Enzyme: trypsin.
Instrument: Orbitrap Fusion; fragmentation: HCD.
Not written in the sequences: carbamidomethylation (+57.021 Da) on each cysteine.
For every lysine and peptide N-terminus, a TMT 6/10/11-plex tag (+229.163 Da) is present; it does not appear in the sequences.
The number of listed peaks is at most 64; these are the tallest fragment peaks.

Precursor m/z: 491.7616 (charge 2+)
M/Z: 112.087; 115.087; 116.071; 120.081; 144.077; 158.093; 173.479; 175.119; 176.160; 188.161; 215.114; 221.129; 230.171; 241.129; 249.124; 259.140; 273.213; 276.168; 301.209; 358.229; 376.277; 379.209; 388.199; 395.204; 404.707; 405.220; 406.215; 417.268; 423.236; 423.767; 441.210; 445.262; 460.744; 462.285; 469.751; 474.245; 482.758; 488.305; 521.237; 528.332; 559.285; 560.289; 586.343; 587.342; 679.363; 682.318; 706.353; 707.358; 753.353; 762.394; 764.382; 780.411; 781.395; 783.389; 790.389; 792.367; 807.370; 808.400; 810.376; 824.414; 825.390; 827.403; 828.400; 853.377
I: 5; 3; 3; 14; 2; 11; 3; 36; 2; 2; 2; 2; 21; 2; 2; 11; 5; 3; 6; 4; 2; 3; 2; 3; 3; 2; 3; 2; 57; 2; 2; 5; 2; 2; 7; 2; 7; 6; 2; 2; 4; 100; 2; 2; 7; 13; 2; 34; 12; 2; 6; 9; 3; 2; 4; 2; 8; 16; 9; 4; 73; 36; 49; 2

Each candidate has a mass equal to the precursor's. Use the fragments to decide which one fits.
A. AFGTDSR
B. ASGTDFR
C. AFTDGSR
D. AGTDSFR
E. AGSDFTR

Answer: E
The number of matched b and y ions is 4 for A, 5 for B, 4 for C, 5 for D and 10 for E.

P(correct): 99%
Matched peaks: 560.289 b4, 423.236 y3, 175.119 y1, 707.358 b5, 230.171 tag ion, 808.400 b6, 120.081 Imm-F, 682.318 y6, 158.093 y1-NH3, 259.140 y2-NH3, 780.411 a6, 679.363 a5, 482.758 parent-H2O 2+, 301.209 b1, 445.262 b3, 273.213 a1, 112.087 Imm-R-NH3, 358.229 b2, 790.389 b6-H2O, 276.168 y2, 249.124 FT internal, 521.237 y4-NH3, 221.129 FT-CO internal, 417.268 a3